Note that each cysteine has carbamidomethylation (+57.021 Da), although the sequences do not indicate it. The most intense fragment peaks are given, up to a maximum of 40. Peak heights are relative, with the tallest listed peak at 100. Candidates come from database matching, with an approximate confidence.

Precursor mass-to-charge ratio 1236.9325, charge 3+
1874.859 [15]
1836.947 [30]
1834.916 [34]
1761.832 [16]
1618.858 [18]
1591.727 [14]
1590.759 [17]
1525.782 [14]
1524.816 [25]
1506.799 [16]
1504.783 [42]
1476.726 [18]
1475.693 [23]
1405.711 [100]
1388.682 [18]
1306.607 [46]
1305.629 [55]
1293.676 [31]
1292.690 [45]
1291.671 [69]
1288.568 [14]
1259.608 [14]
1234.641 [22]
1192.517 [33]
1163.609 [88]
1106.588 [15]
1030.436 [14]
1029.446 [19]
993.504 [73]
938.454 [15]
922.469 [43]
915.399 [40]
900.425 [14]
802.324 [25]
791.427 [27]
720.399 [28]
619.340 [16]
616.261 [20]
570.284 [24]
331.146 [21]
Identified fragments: y5 = 619.340, y6 +T = 720.399, y7 +A = 791.427, y8 +M = 922.469, y9 +A = 993.504, y10 +L = 1106.588, y11 +G = 1163.609, y12 +A = 1234.641, y13 +G = 1291.671, y14 +N = 1405.711, y15 +V = 1504.783, y18 +GCL = 1834.916, b6 = 616.261, b8 +AD = 802.324, b9 +I = 915.399, b10 +N = 1029.446, b11 +Y = 1192.517, b14 +IGL = 1475.693, b18 = 1874.859, y14-NH3 = 1388.682, b12-NH3 = 1288.568
What it could be:
1. DKDAADADINYIGLDGNIGCLVNGAGLAMATMDIIK: confident
Elemental formula: C157H258N42O55S3
Error: -2.4 ppm
Intensity explained: 63%
Backbone bonds with an ion: 18 of 35
Order not shown by the fragments: D1-D6, A7-D8, I12-L14, D15-I18, G19-L21, M32-K36

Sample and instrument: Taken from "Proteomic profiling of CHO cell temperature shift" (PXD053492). Taxon: Cricetulus griseus. Experimental condition: strain: CHO-K1 (monoclonal antibody producing); material: cells; medium: SFM-II; treatment: 37 °C (no shift). Enzyme used for proteolysis: trypsin. Spectra from Orbitrap Eclipse, fragmentation method HCD.